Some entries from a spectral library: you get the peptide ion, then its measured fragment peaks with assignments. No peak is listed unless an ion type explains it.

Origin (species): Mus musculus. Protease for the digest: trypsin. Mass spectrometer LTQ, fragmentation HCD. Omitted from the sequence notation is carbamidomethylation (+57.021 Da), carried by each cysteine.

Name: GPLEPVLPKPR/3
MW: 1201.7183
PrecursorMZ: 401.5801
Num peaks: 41
155.081 24 b2
158.092 1 y1-NH3
169.133 18 PV-CO internal
175.119 7 y1
183.149 5 PL-CO internal
197.128 25 PV internal
211.144 4 PL internal
215.139 11 LE-CO internal
226.155 5 PK internal
240.170 2 a3
243.134 7 LE internal
249.163 8 y4++
250.155 1 b3-H2O
255.145 4 y2-NH3
268.165 5 b3
272.171 13 y2
305.705 6 y5++
308.160 2 EPV-H2O internal
310.212 8 PVL internal
326.170 1 EPV internal
340.186 6 PLE internal
369.214 2 a4
379.197 1 b4-H2O
382.572 2 y10+++
397.208 4 b4
403.765 30 y7++
437.239 3 PLEP internal
439.254 1 LEPV internal
459.282 13 y8-H2O++
468.287 2 y8++
480.292 2 y4-NH3
494.260 2 b5
497.319 100 y4
524.828 2 y9++
536.307 5 PLEPV internal
565.336 1 a6
593.329 3 b6
610.403 26 y5
709.470 10 y6
806.523 27 y7
935.565 1 y8
P(correct): 99%

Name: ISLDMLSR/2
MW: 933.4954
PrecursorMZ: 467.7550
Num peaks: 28
158.092 2 y1-NH3
173.128 33 a2
175.119 11 y1
183.112 6 b2-H2O
201.123 25 b2
219.079 1 DM-CO internal
229.118 3 LD internal
245.124 4 y2-NH3
247.074 2 DM internal
262.150 6 y2
296.197 2 b3-H2O
316.150 6 SLD internal
358.208 3 y3-NH3
360.158 4 LDM internal
375.234 10 y3
447.191 3 SLDM internal
473.244 1 LDML internal
489.249 1 y4-NH3
506.275 41 y4
603.289 2 y5-H2O
604.275 2 y5-NH3
621.301 51 y5
716.375 2 y6-H2O
717.361 1 y6-NH3
734.385 59 y6
803.408 7 y7-H2O
804.388 2 y7-NH3
821.417 100 y7
P(correct): 99%